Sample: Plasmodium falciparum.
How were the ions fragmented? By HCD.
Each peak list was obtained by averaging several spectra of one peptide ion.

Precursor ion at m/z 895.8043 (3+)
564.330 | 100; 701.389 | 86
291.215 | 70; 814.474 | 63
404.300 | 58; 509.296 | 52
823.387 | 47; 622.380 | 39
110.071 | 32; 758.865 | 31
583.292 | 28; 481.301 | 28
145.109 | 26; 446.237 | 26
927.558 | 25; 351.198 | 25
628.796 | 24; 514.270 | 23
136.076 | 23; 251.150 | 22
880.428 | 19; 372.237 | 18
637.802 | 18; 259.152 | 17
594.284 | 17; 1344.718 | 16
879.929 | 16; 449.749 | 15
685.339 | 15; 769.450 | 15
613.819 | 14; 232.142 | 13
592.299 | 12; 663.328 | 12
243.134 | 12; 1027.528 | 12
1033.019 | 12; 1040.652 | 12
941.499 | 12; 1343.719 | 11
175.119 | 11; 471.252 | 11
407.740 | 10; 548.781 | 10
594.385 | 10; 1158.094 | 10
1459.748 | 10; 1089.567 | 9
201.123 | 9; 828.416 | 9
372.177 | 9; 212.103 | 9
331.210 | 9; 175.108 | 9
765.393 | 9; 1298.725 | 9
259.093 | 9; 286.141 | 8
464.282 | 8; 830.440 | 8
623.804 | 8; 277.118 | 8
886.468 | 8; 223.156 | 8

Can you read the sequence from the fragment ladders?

Precursor m/z 895.8043 at 3+ works out to 2684.391 Da neutral mass.

Take water plus a proton (19.018) as the start and read the y series from the C-terminus:
y1 291.215: +272.197 = K(+144.10)
y2 404.300: +113.085 = L/I
y 564.330: +160.030 = perhaps C + G (order unknown)
y 701.389: +137.059 = H
y 814.474: +113.085 = L/I
y 927.558: +113.084 = L/I
y 1298.725: +371.167 = a stretch that the mass alone does not identify
Delta (MH+ - last y): 1386.67 = a stretch that the mass alone does not identify

b ladder, read from the N-terminal end, beginning with a proton (1.007):
b1 259.152: +258.145 = N with the terminal +144.10
b2 372.237: +113.085 = L/I
b3 509.296: +137.059 = H
b4 622.380: +113.084 = L/I
b5 769.450: +147.070 = F
b7 1027.528: +258.078 = maybe E + E

Across the two ladders, b 1027.528 to the complement of y 1298.725: 360.15 = a stretch that the mass alone does not identify

Together the steps give [iTRAQ4plex]-NLHLF[258.078 Da][360.15 Da][371.167 Da]LLH[160.030 Da]LK[iTRAQ4plex], with each open stretch written as its mass. L is written for L/I.

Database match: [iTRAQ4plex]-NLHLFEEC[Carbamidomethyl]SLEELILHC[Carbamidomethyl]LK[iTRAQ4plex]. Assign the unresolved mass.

The gap of 258.078 is EE, calculated 258.085.
The gap of 360.15 is C[Carbamidomethyl]SL, calculated 360.147.
The gap of 371.167 is EEL, calculated 371.169.
The gap of 160.030 is C[Carbamidomethyl], calculated 160.031.
The whole peptide comes to 2684.391 Da, against 2684.391 measured.

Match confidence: firm
Labelled peaks:
110.07 immonium H
145.11 whole tag
201.12 internal-SL
223.16 internal-LH-CO
243.13 internal-LE
251.15 internal-LH
259.09 internal-EE
259.15 b1
277.12 internal-FE
291.22 y1
351.20 y4++
372.18 internal-LEE
372.24 b2
404.30 y2
407.74 y5++
449.75 b6++
464.28 y6++
481.30 a3
509.30 b3
514.27 b7++
564.33 y3
594.28 b8++
594.39 a4
622.38 b4
628.80 b9-H2O++
637.80 b9++
685.34 b10-H2O++
701.39 y4
758.87 b11++
769.45 b5
814.47 y5
823.39 b12++
879.93 b13++
880.43 b13++ iso1
927.56 y6
1027.53 b7
1298.73 y9